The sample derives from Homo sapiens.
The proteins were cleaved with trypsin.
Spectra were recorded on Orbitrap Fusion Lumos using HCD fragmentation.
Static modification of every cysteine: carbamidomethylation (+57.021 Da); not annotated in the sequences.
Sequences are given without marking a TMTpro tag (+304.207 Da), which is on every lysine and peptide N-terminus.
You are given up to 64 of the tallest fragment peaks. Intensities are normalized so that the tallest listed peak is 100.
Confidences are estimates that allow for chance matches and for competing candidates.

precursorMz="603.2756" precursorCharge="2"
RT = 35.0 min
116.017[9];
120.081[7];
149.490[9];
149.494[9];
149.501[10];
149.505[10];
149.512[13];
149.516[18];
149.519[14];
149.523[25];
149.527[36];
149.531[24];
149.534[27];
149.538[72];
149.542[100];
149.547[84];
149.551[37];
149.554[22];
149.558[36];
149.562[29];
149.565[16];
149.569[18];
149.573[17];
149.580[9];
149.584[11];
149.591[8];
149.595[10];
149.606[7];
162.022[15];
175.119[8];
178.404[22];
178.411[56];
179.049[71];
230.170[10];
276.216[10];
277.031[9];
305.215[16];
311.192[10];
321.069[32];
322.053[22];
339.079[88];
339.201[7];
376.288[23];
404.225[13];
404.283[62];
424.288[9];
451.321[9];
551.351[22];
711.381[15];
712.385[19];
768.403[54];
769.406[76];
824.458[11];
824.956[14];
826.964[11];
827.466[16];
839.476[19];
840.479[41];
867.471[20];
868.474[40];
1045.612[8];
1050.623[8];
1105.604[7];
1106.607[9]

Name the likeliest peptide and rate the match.
VFCGVCC (confidence 99%)

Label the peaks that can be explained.
339.079 -> y2 | 179.049 -> y1 | 404.283 -> b1 | 768.403 -> b4 | 321.069 -> y2-H2O | 376.288 -> a1 | 551.351 -> b2 | 867.471 -> b5 | 839.476 -> a5 | 305.215 -> cleaved tag | 711.381 -> b3 | 120.081 -> Imm-F

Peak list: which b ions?
b1, b2, b3, b4 and b5.

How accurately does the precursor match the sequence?
The theoretical value, m/z 603.2755, yields a relative error of +0.2 ppm.

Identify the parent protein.
Zinc finger FYVE domain-containing protein 16 (ZFYVE16, Q7Z3T8), residues 775 to 781.

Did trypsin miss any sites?
Missed sites: 0.